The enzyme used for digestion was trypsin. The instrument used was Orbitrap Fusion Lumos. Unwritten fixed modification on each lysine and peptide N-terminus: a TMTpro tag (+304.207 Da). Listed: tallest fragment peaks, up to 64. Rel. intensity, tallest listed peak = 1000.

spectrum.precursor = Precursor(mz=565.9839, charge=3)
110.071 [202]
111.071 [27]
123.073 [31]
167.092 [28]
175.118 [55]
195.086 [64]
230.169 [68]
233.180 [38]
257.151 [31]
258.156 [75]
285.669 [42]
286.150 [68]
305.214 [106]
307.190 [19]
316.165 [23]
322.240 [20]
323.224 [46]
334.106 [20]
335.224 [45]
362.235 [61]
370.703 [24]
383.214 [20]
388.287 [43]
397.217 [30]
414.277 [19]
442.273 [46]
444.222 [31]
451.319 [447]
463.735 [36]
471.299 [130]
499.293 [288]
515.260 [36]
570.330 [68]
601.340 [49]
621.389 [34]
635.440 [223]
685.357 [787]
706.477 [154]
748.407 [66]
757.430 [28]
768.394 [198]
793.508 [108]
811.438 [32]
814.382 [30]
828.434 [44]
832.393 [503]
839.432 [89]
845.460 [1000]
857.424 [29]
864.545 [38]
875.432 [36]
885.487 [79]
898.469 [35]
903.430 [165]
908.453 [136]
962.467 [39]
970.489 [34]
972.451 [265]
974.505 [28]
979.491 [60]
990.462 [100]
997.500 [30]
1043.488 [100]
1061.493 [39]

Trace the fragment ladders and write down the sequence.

Precursor m/z 565.9839 at 3+ works out to 1694.930 Da neutral mass.

y ions, from the C-terminus, starting at water plus a proton (19.018):
y1 451.319: +432.301 = K(+304.21)
y3 635.440: +184.121 = possibly A + L/I
y4 706.477: +71.037 = A
y5 793.508: +87.031 = S
y6 864.545: +71.037 = A
Last y ion to whole peptide (MH+): 831.39 = residues left unassigned

With a proton (1.007) as the starting point, the b ladder from the N-terminus reads:
b1 362.235: +361.228 = G with the terminal +304.21
b2 499.293: +137.058 = H
b3 570.330: +71.037 = A
b4 685.357: +115.027 = D
b5 832.393: +147.036 = M(+15.99)
b6 903.430: +71.037 = A
b7 990.462: +87.032 = S
b8 1061.493: +71.031 = A
Last b ion to MH+ minus water: 616.43 = residues left unassigned

These singly charged ions give only part of the sequence: GHADM(ox)ASA[gap 184.121]K.

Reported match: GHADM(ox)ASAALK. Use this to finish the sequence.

AL weighs 184.121, for the gap of 184.121.
Peptide mass: 1694.927 Da (calculated).

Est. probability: 0.99
Fragment matches: 451.319 y1, 635.440 y3, 706.477 y4, 793.508 y5, 864.545 y6, 362.235 b1, 499.293 b2, 570.330 b3, 285.669 b3++, 685.357 b4, 832.393 b5, 903.430 b6, 990.462 b7, 1061.493 b8, 768.394 b5-CH4SO, 814.382 b5-H2O, 839.432 b6-CH4SO, 972.451 b7-H2O, 997.500 b8-CH4SO, 1043.488 b8-H2O, 471.299 a2, 875.432 a6, 962.467 a7, 334.106 int(ADM(ox)), 110.071 imm(H), 305.214 tag ion